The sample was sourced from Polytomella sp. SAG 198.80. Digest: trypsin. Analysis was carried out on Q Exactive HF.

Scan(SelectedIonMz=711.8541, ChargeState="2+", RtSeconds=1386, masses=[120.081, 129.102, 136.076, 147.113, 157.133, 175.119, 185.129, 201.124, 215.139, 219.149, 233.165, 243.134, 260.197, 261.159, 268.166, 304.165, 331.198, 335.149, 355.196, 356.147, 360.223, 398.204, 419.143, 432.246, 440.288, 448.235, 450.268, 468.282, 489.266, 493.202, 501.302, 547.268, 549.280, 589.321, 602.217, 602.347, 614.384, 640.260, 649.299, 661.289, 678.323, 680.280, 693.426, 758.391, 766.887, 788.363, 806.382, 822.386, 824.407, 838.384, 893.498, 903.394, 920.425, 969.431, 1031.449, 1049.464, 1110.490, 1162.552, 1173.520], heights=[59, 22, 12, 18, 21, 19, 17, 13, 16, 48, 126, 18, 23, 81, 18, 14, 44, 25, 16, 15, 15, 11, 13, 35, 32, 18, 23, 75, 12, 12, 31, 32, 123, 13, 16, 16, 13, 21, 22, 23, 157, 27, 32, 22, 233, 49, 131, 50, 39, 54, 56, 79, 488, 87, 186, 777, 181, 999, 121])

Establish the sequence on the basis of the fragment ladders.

The uncharged mass of the precursor at m/z 711.8541 (2+) is 1421.694 Da.

The y ladder begins at 19.018 (water plus a proton) and is read from the C-terminus:
y1 175.119: +156.101 = R
y2 335.149: +160.030 = C(+57.02)
y3 448.235: +113.086 = L/I
y4 549.280: +101.045 = T
y5 678.323: +129.043 = E
y6 806.382: +128.059 = Q
y7 920.425: +114.043 = N
y8 1049.464: +129.039 = E
y9 1162.552: +113.088 = L/I
Subtracting the last y ion from MH+: 260.15 = a gap consistent with F + L/I

Together the steps give [260.15]LENQETLC[+57.0215]R, with each open stretch written as its mass. Mass does not tell L from I, so L stands for either.

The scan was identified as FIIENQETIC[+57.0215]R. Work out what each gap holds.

Gap 260.15 -> FI (260.152)
Its calculated mass is 1421.697 Da, and the precursor gives 1421.694.

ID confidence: confident
Fragment ions: 1162.552: y9, 1049.464: y8, 920.425: y7, 1031.449: y8-H2O, 678.323: y5, 806.382: y6, 233.165: a2, 549.280: y4, 261.159: b2, 903.394: y7-NH3, 120.081: Imm-F, 788.363: y6-H2O, 335.149: y2, 175.119: y1, 448.235: y3, 243.134: int IE, 215.139: int TI